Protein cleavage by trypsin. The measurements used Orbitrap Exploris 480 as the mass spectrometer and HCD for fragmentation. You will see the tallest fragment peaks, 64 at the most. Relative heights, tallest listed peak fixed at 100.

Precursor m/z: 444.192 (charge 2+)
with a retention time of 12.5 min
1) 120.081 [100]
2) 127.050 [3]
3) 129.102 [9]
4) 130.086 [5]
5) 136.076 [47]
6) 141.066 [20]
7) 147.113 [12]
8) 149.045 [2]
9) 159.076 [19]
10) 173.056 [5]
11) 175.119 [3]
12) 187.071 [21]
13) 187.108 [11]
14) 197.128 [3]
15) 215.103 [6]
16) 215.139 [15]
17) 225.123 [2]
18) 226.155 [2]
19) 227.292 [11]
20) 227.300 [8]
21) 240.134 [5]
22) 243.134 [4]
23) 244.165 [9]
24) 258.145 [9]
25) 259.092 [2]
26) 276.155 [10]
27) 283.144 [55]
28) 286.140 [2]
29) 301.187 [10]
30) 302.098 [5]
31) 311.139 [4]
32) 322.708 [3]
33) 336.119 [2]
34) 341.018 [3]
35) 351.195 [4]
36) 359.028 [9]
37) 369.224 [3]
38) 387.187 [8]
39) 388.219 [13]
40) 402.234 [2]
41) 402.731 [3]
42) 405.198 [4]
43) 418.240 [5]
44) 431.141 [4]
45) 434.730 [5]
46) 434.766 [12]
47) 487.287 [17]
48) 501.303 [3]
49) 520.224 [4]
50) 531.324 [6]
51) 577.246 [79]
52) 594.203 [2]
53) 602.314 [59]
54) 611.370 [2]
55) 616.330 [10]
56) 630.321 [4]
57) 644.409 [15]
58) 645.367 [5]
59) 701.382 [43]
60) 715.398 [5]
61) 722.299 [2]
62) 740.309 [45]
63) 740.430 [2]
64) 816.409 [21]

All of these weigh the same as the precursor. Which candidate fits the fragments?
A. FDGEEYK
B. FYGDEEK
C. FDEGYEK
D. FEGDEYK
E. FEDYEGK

FYGDEEK, candidate B.

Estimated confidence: 99%
Labelled peaks: immonium F 120.08, y5 577.25, a2 283.14, immonium Y 136.08, y6 740.31, y1 147.11, y2 276.16, y1-H2O 129.10, y2-H2O 258.15, y3-H2O 387.19, int GD 173.06, y1-NH3 130.09, int GDE 302.10, y3 405.20, b2 311.14, y4 520.22, int GDEE 431.14, int EE 259.09, int YGD 336.12, y6-H2O 722.30